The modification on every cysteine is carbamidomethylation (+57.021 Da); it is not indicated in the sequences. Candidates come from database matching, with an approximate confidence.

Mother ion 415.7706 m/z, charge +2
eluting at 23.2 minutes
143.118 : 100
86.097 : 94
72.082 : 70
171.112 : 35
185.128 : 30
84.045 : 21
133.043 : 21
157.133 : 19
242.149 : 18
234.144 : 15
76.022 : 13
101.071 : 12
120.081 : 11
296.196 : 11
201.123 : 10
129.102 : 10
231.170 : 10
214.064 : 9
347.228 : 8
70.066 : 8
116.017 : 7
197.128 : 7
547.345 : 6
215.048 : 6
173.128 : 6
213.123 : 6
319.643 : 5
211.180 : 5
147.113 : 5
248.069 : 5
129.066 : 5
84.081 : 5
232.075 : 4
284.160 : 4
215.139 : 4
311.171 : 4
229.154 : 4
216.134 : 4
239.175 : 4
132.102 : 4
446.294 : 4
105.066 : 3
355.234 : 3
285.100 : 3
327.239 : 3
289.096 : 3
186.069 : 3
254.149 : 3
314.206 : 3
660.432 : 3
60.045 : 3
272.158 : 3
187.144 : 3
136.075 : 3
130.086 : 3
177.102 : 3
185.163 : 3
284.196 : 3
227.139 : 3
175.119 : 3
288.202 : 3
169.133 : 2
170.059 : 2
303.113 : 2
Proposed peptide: GLLTVISK
Match probability: 0.99
Lower-ranked matches: none
Molecular formula: C38H71N9O11; Error: -0.8 ppm; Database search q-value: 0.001; Protein: Prostate stem cell antigen (PSCA, O43653); Protein's organism: Homo sapiens; Precursor neutral mass: 829.527 Da; Termini: one end was not made by the enzyme; Stretches of unproven order: G1-L2
Fragment ions:
147.113,y1
234.144,y2
347.228,y3
446.294,y4
547.345,y5
660.432,y6
171.112,b2
284.196,b3
129.102,y1-H2O
130.086,y1-NH3
216.134,y2-H2O
215.139,y4-NH3^2+
143.118,a2
173.128,internal TV-CO
201.123,internal TV
296.196,internal LTV-H2O
314.206,internal LTV
60.045,imm S
72.082,imm V
84.081,imm K-NH3
86.097,imm L/I

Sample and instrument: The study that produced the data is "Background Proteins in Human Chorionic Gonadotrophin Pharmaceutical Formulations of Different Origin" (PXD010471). The sample originates from Homo sapiens. Protease: trypsin. Run on Q Exactive, fragmented with HCD.